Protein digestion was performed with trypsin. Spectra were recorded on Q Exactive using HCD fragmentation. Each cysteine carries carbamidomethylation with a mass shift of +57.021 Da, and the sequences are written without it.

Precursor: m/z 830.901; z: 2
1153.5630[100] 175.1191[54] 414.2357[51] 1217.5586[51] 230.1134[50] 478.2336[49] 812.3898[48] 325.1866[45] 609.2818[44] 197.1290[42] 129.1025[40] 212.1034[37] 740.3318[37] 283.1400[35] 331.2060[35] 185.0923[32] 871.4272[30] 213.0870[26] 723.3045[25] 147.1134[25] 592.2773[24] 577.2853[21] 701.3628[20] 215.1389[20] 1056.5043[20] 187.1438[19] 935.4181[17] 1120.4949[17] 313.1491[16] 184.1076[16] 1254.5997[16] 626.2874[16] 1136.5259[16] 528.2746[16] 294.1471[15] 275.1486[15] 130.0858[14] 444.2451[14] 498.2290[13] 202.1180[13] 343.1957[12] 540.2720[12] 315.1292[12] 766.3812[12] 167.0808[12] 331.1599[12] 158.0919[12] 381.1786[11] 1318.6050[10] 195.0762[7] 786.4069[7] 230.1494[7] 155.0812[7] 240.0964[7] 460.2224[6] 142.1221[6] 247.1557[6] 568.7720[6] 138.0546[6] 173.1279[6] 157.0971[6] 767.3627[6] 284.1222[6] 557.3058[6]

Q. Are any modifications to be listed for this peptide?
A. Yes, modified as follows: oxidation on M14.

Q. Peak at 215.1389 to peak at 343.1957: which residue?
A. Gap of 128.0568 observed, consistent with residue mass 128.0586 for glutamine (Q).

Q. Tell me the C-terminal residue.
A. K (lysine).

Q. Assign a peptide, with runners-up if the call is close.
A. LTQTPGQSQQNPSM[+15.9949]K - 0.99

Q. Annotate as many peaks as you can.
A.
y1-H2O: 129.1025
y1-NH3: 130.0858
y1: 147.1134
a2: 187.1438
b2-H2O: 197.1290
b2: 215.1389
y2-CH4SO: 230.1494
internal-PGQ: 283.1400
y2: 294.1471
internal-TQT-H2O: 313.1491
b3-H2O: 325.1866
internal-TQT: 331.1599
b3: 343.1957
y3: 381.1786
y4-CH4SO: 414.2357
b4: 444.2451
y4-H2O: 460.2224
y4: 478.2336
internal-PGQSQ: 498.2290
y5-CH4SO: 528.2746
y11-CH4SO 2+: 577.2853
y5: 592.2773
y11 2+: 609.2818
internal-PGQSQQ: 626.2874
y8-CH4SO: 871.4272
y8: 935.4181
y10-CH4SO: 1056.5043
y10: 1120.4949
y11-CH4SO: 1153.5630
y11: 1217.5586
y12-CH4SO: 1254.5997
y12: 1318.6050